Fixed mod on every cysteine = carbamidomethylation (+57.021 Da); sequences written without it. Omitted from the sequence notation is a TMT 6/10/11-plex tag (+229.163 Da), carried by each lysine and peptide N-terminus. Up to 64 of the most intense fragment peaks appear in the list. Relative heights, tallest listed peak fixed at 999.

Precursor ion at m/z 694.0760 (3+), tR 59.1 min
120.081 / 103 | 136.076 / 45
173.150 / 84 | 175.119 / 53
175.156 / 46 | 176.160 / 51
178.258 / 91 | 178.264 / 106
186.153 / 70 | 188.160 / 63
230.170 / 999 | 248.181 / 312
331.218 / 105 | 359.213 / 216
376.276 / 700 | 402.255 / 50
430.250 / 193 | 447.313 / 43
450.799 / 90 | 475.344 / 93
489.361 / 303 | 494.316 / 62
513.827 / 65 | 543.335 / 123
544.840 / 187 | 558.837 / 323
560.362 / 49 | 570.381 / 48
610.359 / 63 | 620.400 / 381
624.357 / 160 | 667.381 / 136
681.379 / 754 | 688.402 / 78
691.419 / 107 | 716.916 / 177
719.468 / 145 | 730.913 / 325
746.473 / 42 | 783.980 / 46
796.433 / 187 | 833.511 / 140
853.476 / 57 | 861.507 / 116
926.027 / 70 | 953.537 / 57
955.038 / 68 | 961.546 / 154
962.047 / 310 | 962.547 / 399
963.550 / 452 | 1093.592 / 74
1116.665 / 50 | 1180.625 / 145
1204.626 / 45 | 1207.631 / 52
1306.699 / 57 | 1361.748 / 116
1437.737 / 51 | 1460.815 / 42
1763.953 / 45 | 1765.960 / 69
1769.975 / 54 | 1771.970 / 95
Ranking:
1. EALKSEMNVMIK (very strong)
Mods: only the fixed ones
Chemical formula: C83[13C]12H165N18[15N]3O25S2
Error: +1.0 ppm
Matched intensity: 59%
Cleavages seen: 11 of 11
From protein: Inositol-1-monophosphatase (Impa1, A0A8C2N6V6)
Position in protein: 25-36
Species: Cricetulus griseus
Neutral mass: 2079.206 Da
Assigned peaks: 230.170 whole tag, 681.379 b8²⁺, 376.276 y1, 620.400 y3, 730.913 b9²⁺, 558.837 b6²⁺, 489.361 y2, 359.213 b1, 430.250 b2, 796.433 b10²⁺, 624.357 b7²⁺, 1180.625 y8, 719.468 y4, 833.511 y5, 543.335 b3, 861.507 y11²⁺, 1361.748 b8, 331.218 a1, 450.799 b4²⁺, 688.402 parent-NH3³⁺, 1093.592 y7, 494.316 b5²⁺, 402.255 a2, 1116.665 b6, 1460.815 b9

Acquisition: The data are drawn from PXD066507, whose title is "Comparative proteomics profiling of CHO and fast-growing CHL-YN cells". The sample comes from Cricetulus griseus. Sample details: tmt channels: CHO-K1-IgG cells, CHL-YN-IgG cells, lung tissue (triplicates); fraction: 12. The digest was prepared with trypsin. Instrument and fragmentation method: Orbitrap Fusion Lumos, HCD.